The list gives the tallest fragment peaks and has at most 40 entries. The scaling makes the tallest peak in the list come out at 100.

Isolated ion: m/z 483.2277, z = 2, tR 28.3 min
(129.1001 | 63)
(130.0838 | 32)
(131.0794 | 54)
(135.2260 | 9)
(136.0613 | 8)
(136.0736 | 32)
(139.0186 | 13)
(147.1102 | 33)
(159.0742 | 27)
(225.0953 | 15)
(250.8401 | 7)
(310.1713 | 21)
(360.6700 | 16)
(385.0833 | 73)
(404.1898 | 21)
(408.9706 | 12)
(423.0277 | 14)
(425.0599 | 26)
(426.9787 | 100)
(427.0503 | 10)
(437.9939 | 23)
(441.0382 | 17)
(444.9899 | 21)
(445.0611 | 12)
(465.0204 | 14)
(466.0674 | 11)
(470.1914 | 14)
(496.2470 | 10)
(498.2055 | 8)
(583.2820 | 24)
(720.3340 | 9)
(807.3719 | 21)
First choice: SASHSWYK
Certainty: confident, 99%
Formula: C44H60N12O13 | Precursor error: +0.6 ppm | Bond coverage: 6 of 7 | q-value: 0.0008
Annotation:
ion	m/z
y1	147.11
y2	310.17
y3	496.25
y4	583.28
y5	720.33
y5++	360.67
y6	807.37
y6++	404.19
b2	159.07
b5	470.19
y1-H2O	129.10
y1-NH3	130.08
a2	131.08
int. SH	225.10
imm Y	136.07

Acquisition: Conditions of this sample: organism: Nicotiana benthamiana. Digestion was done with trypsin. MS/MS on Orbitrap Exploris 480, fragmentation by HCD.